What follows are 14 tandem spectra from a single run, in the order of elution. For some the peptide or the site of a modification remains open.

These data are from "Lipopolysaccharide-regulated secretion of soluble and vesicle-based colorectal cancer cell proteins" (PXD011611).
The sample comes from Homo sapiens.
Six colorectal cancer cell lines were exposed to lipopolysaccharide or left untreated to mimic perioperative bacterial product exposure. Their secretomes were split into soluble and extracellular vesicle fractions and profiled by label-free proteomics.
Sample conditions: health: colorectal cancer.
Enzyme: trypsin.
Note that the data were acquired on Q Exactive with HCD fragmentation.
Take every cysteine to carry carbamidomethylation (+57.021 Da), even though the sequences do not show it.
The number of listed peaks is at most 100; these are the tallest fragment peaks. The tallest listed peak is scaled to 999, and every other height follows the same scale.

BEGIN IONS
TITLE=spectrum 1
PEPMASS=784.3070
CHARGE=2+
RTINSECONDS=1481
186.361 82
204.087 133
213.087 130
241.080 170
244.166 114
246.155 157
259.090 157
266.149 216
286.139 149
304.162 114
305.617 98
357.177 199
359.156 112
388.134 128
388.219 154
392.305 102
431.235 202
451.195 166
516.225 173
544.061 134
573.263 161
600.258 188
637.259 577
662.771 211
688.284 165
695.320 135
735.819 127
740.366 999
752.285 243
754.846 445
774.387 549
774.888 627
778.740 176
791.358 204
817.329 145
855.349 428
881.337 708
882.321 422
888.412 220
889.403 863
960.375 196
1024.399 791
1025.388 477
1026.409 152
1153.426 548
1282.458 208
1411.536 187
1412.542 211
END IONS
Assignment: GVEEEE[Methyl]EDGEM[Oxidation]RE (confidence 0.85)
Chemical formula: C60H94N16O31S | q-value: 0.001 | Order not shown by the fragments: G1-E3, G9-E10, R12-E13
Annotated peaks: y8 1024.399 | y7 881.337 | y5 637.259 | y9 1153.426 | y6 752.285 | y10 1282.458 | y3 451.195 | y6-CH4SO 688.284 | y5-CH4SO 573.263 | b3 286.139 | y7-CH4SO 817.329 | int. EEE 388.134 | y2 304.162

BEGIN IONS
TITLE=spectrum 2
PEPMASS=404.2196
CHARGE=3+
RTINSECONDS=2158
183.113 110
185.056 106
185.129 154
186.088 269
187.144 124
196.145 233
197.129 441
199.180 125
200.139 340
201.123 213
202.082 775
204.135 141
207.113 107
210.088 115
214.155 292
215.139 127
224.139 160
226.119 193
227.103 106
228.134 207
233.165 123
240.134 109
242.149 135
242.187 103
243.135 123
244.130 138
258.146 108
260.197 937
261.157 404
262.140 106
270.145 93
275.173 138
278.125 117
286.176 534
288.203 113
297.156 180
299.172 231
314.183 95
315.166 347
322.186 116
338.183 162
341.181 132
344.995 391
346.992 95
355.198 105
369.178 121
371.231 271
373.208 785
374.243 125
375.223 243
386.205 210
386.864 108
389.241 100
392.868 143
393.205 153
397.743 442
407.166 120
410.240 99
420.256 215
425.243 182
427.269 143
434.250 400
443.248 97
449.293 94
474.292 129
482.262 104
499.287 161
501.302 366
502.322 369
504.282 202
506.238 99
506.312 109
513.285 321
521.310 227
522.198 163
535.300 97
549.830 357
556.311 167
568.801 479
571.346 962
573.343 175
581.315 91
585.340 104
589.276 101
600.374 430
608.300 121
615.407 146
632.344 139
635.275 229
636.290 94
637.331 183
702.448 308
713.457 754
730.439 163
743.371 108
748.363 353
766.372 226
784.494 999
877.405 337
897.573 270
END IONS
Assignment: GQSAHS[Formyl]LLEIK (confidence 0.75); alternatively GQS[Formyl]AHSLLEIK (confidence 0.10)
The peaks do not settle the modification site.
Annotated peaks, assuming the first: y2 260.197 | y10-NH3²⁺ 568.801 | y7²⁺ 434.250 | y4 502.322 | y9²⁺ 513.285 | y3-H2O 371.231 | b2 186.088 | y9-H2O²⁺ 504.282 | y7-H2O²⁺ 425.243 | y6 730.439 | y5 615.407 | y2-H2O 242.187 | y3 389.241

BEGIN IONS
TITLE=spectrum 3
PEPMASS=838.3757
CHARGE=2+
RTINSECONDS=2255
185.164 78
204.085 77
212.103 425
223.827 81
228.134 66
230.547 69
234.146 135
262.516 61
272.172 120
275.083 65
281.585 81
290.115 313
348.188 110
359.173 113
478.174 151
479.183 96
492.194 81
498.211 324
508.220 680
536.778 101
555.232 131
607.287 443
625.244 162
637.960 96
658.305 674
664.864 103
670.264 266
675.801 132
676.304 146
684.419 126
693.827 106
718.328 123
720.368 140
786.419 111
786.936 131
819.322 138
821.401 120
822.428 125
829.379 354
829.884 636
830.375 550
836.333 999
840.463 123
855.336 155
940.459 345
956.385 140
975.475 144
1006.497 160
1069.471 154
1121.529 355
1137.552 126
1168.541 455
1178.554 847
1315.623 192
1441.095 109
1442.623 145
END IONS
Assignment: [Formyl]-FNAHGDANTIVCNSK (confidence 0.55)
Annotated peaks: y11 1178.554 | y4 508.220 | y12²⁺ 658.305 | precursor-H2O²⁺ M+1 829.884 | b11 1168.541 | y5 607.287 | y10 1121.529 | precursor-H2O²⁺ 829.379 | b4 498.211 | b2 290.115 | b6 670.264 | y12 1315.623 | y9 1006.497 | b8 855.336 | b10 1069.471 | b13 1442.623 | b9 956.385 | y6 720.368 | y2 234.146 | b5 555.232 | y3 348.188 | y13²⁺ 693.827 | int. CN 275.083

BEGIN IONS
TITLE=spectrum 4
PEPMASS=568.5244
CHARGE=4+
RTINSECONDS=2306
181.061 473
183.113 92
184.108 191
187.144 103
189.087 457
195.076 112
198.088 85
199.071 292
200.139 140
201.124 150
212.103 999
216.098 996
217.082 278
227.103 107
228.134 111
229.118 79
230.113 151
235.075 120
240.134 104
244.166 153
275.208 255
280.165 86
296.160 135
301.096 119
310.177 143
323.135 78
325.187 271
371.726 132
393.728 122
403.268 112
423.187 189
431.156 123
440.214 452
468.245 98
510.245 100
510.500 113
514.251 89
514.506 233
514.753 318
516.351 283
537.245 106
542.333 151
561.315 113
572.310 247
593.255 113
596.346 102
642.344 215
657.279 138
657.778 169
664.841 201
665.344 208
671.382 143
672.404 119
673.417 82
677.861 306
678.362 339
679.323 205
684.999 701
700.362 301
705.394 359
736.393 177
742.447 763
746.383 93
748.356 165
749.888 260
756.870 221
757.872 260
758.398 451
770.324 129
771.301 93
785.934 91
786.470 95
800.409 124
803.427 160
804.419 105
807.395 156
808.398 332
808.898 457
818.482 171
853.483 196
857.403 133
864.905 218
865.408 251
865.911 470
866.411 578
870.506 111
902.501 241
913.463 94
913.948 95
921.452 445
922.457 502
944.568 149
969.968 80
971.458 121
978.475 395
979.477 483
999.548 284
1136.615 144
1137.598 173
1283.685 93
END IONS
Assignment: SQPNLDTCAFHEQPELQKK at M+1 (confidence 0.60); alternatively SQPN[Deamidated]LDTCAFHEQPELQKK (confidence 0.25); alternatively SQ[Deamidated]PNLDTCAFHEQPELQKK (confidence 0.05)
Annotated peaks, assuming the first: b2 216.098 | y6 742.447 | y14²⁺ M+1 866.411 | y15²⁺ 922.457 | y16²⁺ 979.477 | y14²⁺ 865.911 | y13²⁺ M+1 808.898 | int. PNLD 440.214 | y11²⁺ M+1 678.362 | y13²⁺ 808.398 | y17⁴⁺ M+1 514.753 | y11²⁺ 677.861 | b2-NH3 199.071 | y8 999.548 | y4 516.351 | int. PNL 325.187 | y12²⁺ 757.872 | y2 275.208 | y17⁴⁺ 514.506 | y10²⁺ 642.344 | y7-NH3 853.483 | y9 1136.615 | y14-NH3²⁺ 857.403 | y6²⁺ 371.726 | y3 403.268 | y7 870.506 | int. QPEL 468.245 | y15-NH3²⁺ 913.948 | y10 1283.685 | b2-H2O 198.088

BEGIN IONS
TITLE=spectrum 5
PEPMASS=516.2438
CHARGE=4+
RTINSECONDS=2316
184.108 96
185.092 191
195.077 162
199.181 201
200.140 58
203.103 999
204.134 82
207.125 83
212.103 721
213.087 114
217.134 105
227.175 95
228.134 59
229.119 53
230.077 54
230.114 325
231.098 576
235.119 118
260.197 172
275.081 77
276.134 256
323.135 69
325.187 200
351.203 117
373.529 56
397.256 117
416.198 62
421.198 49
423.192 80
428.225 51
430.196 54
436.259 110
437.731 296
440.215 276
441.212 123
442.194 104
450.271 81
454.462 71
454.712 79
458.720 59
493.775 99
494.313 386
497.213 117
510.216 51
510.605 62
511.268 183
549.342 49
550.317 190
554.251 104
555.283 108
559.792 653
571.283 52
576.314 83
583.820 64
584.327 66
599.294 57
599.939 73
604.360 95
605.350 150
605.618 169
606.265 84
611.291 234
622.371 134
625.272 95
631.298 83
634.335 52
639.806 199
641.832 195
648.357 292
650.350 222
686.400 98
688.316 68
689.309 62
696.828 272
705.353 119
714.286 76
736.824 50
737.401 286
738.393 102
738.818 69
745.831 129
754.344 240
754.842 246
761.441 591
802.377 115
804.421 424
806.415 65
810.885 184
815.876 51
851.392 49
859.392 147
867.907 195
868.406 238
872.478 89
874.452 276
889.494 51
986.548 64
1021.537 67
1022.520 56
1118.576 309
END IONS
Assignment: TQPNLDNCPFHDQPHLK at M+1 (confidence 0.65); alternatively TQPN[Deamidated]LDNCPFHDQPHLK (confidence 0.15); alternatively TQ[Deamidated]PNLDNCPFHDQPHLK (confidence 0.10)
Annotated peaks, assuming the first: b2-H2O 212.103 | y9²⁺ 559.792 | y4 494.313 | b2 230.114 | y9 1118.576 | y7²⁺ 437.731 | y6 737.401 | y7 874.452 | int. PNLD 440.215 | y11²⁺ 696.828 | y12²⁺ M+1 754.842 | y12²⁺ 754.344 | y14²⁺ M+1 868.406 | y15³⁺ 611.291 | int. PNL 325.187 | y10²⁺ 639.806 | y14²⁺ 867.907 | y13²⁺ 810.885 | y8²⁺ 511.268 | y2 260.197 | y5-NH3 605.350 | y14-NH3²⁺ 859.392 | y5 622.371 | y12-NH3²⁺ 745.831 | b4 441.212 | int. PFHD 497.213 | y3 397.256 | y13-NH3²⁺ 802.377 | b2-NH3 213.087 | int. PFHDQ 625.272 | y10-NH3²⁺ 631.298 | int. PNLDNC 714.286 | y11-NH3²⁺ 688.316 | y15⁴⁺ 458.720 | y9³⁺ 373.529

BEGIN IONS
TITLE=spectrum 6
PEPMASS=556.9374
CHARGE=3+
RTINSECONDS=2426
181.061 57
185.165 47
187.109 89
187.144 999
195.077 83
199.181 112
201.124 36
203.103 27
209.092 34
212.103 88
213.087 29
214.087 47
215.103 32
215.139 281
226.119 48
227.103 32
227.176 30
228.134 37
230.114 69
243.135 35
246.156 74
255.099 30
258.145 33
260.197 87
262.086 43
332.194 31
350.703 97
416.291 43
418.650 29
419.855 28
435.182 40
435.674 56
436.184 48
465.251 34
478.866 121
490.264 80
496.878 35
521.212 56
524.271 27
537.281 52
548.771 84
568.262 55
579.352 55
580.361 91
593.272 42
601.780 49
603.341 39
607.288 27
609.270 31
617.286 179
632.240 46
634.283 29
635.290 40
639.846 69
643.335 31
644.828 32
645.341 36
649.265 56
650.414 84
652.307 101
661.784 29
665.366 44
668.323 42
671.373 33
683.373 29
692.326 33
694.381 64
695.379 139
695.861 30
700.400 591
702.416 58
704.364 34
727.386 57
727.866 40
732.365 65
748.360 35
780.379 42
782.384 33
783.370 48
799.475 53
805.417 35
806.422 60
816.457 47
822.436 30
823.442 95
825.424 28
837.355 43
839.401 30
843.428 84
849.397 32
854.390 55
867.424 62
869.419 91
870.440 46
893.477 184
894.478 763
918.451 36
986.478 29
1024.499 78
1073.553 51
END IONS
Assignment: NM[Oxidation]Q[Deamidated]NVEHVPLSLDR (confidence 0.45); alternatively NM[Oxidation]QN[Deamidated]VEHVPLSLDR (confidence 0.05)
The peaks do not settle the modification site.
Annotated peaks, assuming the first: y6 700.400 | y6²⁺ 350.703 | y4 490.264 | y11²⁺ 639.846 | b7²⁺ 435.674 | y7 799.475 | b2 262.086 | y5 603.341 | y12²⁺ 704.364 | y12-NH3²⁺ 695.861 | y6-NH3 683.373

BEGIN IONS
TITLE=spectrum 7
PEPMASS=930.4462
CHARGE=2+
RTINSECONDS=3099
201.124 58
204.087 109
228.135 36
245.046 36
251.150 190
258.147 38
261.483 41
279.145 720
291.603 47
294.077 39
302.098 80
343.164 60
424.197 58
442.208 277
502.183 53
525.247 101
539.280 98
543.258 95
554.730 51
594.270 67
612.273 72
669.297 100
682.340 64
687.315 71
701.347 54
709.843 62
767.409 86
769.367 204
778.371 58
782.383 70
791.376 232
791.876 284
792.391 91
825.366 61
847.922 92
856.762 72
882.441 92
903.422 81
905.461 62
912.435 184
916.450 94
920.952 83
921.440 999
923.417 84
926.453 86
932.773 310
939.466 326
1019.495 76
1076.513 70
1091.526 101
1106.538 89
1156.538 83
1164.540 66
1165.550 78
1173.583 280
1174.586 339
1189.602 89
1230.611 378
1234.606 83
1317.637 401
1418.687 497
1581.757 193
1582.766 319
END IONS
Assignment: [Formyl]-HLYTSGPHGLSSCFLR (confidence 0.85)
Chemical formula: C82H122N24O24S | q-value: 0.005 | Order not shown by the fragments: S12-R16
Annotated peaks: b8 921.440 | b2 279.145 | y13 1418.687 | y12 1317.637 | y11 1230.611 | y10 M+1 1174.586 | y8 939.466 | y14 M+1 1582.766 | y14²⁺ M+1 791.876 | y10 1173.583 | b3 442.208 | y14²⁺ 791.376 | y6 769.367 | y14 1581.757 | a2 251.150 | b10 1091.526 | b4-H2O 525.247 | b6-H2O 669.297 | b4 543.258 | y15²⁺ 847.922 | y7 882.441 | y10-NH3 1156.538 | b8-H2O 903.422 | b5-H2O 612.273 | b6 687.315 | y14-H2O²⁺ 782.383 | y9 1076.513 | y5 682.340 | y13²⁺ 709.843 | int. TSGP 343.164 | b3-H2O 424.197 | int. LS 201.124 | y13-NH3²⁺ 701.347 | int. GLS 258.147

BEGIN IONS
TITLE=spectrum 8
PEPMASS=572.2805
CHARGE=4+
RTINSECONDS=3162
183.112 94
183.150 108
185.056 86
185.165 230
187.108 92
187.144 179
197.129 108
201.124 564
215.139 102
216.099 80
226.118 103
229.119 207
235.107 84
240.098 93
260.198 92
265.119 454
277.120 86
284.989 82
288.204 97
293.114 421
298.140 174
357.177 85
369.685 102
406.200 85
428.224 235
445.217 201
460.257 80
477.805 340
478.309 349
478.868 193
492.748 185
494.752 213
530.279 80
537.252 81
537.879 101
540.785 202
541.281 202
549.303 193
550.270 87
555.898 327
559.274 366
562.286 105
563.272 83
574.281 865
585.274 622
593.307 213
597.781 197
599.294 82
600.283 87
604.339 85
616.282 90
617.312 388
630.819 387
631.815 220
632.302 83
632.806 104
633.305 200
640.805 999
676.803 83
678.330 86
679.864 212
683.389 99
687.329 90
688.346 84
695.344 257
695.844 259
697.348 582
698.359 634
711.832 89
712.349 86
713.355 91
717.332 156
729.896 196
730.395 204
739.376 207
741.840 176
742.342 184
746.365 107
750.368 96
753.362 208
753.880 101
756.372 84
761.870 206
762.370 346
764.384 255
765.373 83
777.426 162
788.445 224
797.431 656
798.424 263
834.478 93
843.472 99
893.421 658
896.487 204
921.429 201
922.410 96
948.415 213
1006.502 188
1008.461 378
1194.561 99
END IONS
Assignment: KQLCSFEIYEVPW[Dioxidation]ENRR (confidence 0.80)
Annotated peaks: y9²⁺ 640.805 | b7 893.421 | y10²⁺ 697.348 | b5 617.312 | y8²⁺ 559.274 | y11²⁺ M+1 762.370 | b6 764.384 | y7²⁺ 494.752 | y11-NH3²⁺ 753.362 | y11²⁺ 761.870 | y6²⁺ 445.217 | b14²⁺ 921.429 | b8 1006.502 | b6-H2O 746.365 | y9-NH3²⁺ M+1 632.806 | b5-NH3 600.283 | y8-H2O²⁺ 550.270 | int. EIY 406.200 | y10-H2O²⁺ 688.346 | y9-NH3²⁺ 632.302 | b5-H2O 599.294 | b4 530.279

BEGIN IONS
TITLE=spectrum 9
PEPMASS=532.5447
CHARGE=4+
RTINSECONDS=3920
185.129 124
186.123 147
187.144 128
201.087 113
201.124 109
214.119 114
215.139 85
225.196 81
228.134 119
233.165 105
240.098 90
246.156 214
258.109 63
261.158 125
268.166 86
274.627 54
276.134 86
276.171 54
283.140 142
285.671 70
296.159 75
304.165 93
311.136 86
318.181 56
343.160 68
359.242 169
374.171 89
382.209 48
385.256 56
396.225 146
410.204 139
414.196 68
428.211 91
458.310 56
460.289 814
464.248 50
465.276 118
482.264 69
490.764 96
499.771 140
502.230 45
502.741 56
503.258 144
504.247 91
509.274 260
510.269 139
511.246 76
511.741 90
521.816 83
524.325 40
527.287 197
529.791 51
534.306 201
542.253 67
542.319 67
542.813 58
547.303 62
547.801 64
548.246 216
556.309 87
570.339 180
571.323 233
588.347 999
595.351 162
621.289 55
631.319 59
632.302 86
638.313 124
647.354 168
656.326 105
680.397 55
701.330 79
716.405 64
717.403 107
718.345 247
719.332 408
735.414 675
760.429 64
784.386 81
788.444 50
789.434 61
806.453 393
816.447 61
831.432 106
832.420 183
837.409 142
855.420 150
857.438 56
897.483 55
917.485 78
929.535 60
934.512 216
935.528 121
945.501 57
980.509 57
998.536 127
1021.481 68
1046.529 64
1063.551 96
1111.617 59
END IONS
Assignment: ALPGQLKPFETLLSQ[Deamidated]NQGGK (confidence 0.65); alternatively ALPGQLKPFETLLSQNQ[Deamidated]GGK (confidence 0.10); alternatively ALPGQLKPFETLLSQN[Deamidated]QGGK (confidence 0.10)
The peaks do not settle the modification site.
Annotated peaks, assuming the first: y7 719.332 | y8 832.420 | y2-H2O 186.123 | y5 503.258 | y3 261.158 | b2 185.129 | b9-NH3 935.528 | y6 632.302 | y7-H2O 701.330 | y9 945.501 | y9-H2O²⁺ 464.248

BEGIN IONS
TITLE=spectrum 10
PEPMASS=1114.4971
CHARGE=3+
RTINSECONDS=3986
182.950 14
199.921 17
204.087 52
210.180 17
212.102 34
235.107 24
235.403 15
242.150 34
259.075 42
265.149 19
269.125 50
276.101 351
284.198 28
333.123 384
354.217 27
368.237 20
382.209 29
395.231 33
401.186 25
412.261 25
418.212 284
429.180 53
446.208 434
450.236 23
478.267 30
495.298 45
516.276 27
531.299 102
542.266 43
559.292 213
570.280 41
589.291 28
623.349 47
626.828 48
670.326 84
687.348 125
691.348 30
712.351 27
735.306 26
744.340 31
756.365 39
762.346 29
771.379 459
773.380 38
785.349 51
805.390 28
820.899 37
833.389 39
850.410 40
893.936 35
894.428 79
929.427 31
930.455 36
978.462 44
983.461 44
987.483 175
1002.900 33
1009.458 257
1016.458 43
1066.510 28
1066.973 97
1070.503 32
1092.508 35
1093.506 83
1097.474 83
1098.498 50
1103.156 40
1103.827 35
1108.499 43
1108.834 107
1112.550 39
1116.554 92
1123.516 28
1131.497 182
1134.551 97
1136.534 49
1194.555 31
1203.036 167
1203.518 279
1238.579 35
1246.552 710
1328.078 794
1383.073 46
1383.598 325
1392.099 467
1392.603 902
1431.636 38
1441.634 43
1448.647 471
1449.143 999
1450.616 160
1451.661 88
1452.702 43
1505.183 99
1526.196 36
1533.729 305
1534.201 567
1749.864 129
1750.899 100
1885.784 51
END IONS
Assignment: M[Oxidation]QGLLQYSE[Methyl]EDCAFEEEIRPDGYNVYR (confidence 0.85)
Chemical formula: C144H213N37O51S2 | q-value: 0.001 | Order not shown by the fragments: M1-Q2, C12-A13, F14-E16, P20-D21, G22-R27
Annotated peaks: y23²⁺ M+1 1449.143 | y22²⁺ M+1 1392.603 | y21²⁺ 1328.078 | y20²⁺ 1246.552 | y23²⁺ 1448.647 | y22²⁺ 1392.099 | y6 771.379 | b4 446.208 | b3 333.123 | b2 276.101 | y22-NH3²⁺ 1383.598 | a4 418.212 | y16²⁺ 1009.458 | b5 559.292 | y18²⁺ 1131.497 | y19²⁺ 1203.036 | b6 687.348 | precursor-NH3³⁺ 1108.834 | a5 531.299 | y24²⁺ 1505.183 | y17²⁺ 1066.973 | b6-NH3 670.326 | b4-NH3 429.180 | b3-CH4SO 269.125 | y10²⁺ 626.828 | b6-CH4SO 623.349 | y8 983.461 | precursor-H2O³⁺ 1108.499 | b5-NH3 542.266 | b2-NH3 259.075 | y9²⁺ 570.280 | b7 850.410 | b7-NH3 833.389 | y14²⁺ 893.936 | b2-CH4SO 212.102 | int. LQ 242.150 | y11²⁺ 691.348 | b4-CH4SO 382.209 | int. GLL 284.198

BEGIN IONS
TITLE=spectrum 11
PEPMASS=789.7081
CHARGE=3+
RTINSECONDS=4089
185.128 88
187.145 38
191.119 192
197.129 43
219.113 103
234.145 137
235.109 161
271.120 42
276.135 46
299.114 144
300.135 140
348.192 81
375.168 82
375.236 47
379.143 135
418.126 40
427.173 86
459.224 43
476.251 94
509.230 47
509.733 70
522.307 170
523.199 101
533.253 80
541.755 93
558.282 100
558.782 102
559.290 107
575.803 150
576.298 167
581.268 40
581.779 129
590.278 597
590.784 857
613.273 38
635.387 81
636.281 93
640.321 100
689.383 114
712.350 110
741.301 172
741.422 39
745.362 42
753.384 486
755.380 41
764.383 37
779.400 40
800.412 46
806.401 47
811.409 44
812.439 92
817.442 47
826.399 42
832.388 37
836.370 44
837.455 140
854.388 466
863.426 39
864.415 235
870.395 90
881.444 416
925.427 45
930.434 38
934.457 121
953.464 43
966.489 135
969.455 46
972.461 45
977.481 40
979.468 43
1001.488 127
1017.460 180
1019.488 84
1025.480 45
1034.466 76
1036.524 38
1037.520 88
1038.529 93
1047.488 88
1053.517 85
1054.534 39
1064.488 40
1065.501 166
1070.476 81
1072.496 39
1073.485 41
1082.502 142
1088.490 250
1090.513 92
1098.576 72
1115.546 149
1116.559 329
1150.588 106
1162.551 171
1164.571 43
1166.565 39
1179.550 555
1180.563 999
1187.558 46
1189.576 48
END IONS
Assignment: AFCSFQIYAVPWQGTM[Dioxidation]TLSK (confidence 0.30)
Annotated peaks: y10 1180.563 | y10²⁺ 590.784 | b7 854.388 | b9 1088.490 | a2 191.119 | b8 1017.460 | b6 741.301 | y10-H2O 1162.551 | y9-H2O 1065.501 | y2 234.145 | b3 379.143 | y10-H2O²⁺ 581.779 | y6 712.350 | b2 219.113 | int. CSFQ 523.199 | y11²⁺ 640.321 | int. SFQI 476.251 | int. IYA 348.192 | b9-H2O 1070.476 | y9-H2O²⁺ 533.253 | b10 1187.558 | b7-H2O 836.370

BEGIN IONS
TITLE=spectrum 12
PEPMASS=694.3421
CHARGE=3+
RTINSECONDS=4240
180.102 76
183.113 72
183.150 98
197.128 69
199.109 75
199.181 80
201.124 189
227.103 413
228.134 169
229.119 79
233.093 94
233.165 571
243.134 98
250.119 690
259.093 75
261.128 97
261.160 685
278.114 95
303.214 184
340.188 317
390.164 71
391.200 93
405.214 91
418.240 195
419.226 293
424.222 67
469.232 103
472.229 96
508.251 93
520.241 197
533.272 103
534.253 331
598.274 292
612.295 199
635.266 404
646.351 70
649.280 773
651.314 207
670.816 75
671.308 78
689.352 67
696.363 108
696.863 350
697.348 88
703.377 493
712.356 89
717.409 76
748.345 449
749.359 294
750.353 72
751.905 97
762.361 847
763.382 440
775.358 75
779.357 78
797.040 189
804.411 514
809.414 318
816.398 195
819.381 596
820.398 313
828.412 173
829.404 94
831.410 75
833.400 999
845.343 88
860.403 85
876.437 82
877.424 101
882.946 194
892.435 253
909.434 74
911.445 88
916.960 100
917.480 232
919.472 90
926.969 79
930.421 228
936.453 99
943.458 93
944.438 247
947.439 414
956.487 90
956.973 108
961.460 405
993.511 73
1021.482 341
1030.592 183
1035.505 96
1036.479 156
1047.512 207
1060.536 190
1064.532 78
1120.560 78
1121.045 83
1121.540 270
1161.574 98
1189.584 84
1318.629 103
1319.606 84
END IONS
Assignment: none found

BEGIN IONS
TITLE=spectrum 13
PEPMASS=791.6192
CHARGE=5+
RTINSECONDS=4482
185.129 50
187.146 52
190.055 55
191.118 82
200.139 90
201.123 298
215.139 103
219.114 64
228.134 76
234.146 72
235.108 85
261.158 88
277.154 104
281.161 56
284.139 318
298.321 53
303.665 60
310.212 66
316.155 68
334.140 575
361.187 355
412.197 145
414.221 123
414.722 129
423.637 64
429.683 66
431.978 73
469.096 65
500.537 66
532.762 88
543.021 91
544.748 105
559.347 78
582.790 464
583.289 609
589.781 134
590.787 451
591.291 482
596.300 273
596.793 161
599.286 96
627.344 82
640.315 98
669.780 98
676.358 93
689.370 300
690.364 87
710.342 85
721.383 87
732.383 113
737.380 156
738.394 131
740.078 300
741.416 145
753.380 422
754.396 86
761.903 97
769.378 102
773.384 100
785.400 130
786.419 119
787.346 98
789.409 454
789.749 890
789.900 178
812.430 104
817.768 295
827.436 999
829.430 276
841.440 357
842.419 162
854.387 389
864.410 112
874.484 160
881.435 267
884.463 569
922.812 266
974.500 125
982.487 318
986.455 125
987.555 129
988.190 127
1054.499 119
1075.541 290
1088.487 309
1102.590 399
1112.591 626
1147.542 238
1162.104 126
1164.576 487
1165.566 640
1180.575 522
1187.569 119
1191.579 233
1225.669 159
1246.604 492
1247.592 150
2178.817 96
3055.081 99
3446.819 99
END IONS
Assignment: VTLN[Deamidated]TVGHHHRPPPHQASVSGIQAELLTFPNSSPGLR at M+1 (confidence 0.35); alternatively VTLNTVGHHHRPPPHQASVSGIQAELLTFPNSSPGLR at M+2 (confidence 0.20)
Deamidation and a 13C precursor both add about 1 Da.
Annotated peaks, assuming the first: y8 827.436 | b15²⁺ 841.440 | b2 201.123 | y10 1075.541 | y8²⁺ M+1 414.722 | y9 974.500 | y8²⁺ 414.221

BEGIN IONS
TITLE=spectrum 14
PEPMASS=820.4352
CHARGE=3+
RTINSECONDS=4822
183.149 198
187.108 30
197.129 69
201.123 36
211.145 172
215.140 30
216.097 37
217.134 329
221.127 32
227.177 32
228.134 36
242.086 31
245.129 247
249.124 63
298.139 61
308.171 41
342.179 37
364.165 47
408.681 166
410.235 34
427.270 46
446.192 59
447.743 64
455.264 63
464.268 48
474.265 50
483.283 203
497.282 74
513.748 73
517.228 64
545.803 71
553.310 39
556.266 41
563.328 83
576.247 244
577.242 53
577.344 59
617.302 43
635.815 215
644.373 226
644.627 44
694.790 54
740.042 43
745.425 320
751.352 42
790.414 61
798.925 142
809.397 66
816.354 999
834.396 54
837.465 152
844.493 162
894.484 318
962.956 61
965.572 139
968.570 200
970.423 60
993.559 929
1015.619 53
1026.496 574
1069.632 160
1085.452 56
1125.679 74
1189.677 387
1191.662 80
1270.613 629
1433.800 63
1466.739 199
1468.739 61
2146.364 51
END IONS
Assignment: AVVHGILM[Oxidation]GVPVPFPIPE[Methyl]PDGCK (confidence 0.85)
Chemical formula: C113H179N27O30S2 | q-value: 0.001 | Order not shown by the fragments: A1-G5, L7-M8, P13-F14, P15-I16, P17-E18, P19-D20, G21-K23
Annotated peaks: y7 816.354 | b10 993.559 | y11 1270.613 | y9 1026.496 | b12 1189.677 | int. PF-CO 217.134 | b9 894.484 | int. PF 245.129 | y5 576.247 | y11²⁺ 635.815 | y13 1466.739 | int. PI-CO 183.149 | int. PI 211.145 | y7²⁺ 408.681 | b8 837.465 | b12-CH4SO 1125.679 | b10²⁺ 497.282 | y9²⁺ 513.748 | b11²⁺ 545.803 | int. VP 197.129 | b9²⁺ 447.743 | int. PFPI 455.264 | b14 1433.800 | b6 577.344 | b5 464.268 | y3 364.165 | int. HGI 308.171 | int. PFP 342.179 | b8-H2O²⁺ 410.235 | int. IL 227.177